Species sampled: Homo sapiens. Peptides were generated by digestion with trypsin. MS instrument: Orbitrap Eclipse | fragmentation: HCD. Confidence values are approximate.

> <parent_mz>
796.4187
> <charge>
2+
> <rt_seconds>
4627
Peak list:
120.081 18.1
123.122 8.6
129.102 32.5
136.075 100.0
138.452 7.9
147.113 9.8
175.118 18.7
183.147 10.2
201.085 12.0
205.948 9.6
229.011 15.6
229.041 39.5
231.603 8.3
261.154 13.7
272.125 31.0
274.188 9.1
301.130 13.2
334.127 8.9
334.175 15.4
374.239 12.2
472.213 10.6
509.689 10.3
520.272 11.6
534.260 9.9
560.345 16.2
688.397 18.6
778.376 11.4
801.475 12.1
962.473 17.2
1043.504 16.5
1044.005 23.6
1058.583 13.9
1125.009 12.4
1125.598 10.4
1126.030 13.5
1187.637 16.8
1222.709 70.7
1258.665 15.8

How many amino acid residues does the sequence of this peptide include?
14 amino acid residues.

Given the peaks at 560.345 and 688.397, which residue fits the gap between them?
The difference is 128.052, which corresponds to glutamine (Q), residue mass 128.059.

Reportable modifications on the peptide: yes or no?
No modification to report.

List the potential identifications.
LGYAEEQIQSVLNK [0.99]

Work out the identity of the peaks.
147.113 = y1, 261.154 = y2, 374.239 = y3, 560.345 = y5, 688.397 = y6, 801.475 = y7, 1058.583 = y9, 1187.637 = y10, 1258.665 = y11, 334.175 = b3, 534.260 = b5, 129.102 = y1-H2O, 136.075 = Y immonium

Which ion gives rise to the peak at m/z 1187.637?
Peak at m/z 1187.637, assigned y10: the last 10 residues (EEQIQSVLNK), charge 1+.

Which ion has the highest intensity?
m/z 136.075 is Y immonium: the immonium ion of tyrosine.

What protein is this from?
Probable ribonuclease ZC3H12B (ZC3H12B, Q5HYM0), residues 118 to 131.